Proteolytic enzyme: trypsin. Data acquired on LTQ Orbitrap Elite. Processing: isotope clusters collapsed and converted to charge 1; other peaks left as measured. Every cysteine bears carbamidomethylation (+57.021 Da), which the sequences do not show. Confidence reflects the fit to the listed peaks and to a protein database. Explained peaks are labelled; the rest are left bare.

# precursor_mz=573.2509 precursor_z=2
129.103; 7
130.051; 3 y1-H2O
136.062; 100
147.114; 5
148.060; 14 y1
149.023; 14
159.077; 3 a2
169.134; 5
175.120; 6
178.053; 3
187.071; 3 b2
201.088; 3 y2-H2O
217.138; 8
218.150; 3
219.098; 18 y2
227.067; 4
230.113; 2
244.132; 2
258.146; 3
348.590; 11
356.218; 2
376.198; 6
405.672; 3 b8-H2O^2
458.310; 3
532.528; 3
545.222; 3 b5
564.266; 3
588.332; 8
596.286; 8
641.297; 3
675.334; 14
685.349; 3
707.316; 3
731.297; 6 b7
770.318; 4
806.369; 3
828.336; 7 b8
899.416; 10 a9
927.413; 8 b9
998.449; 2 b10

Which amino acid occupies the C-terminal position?
Glutamate, i.e. E.

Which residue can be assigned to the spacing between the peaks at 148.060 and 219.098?
They sit 71.038 apart, and that matches alanine (A) (residue mass 71.037).

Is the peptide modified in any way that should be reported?
No modification to report.

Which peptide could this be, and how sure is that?
GEDKDEGPVAE (prob. 99%)

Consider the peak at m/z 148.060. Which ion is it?
The peak at m/z 148.060 is y1: the last residue (E), charge 1+.

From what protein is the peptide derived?
Ataxin-2-like protein (ATXN2L, Q8WWM7), residues 642 to 652.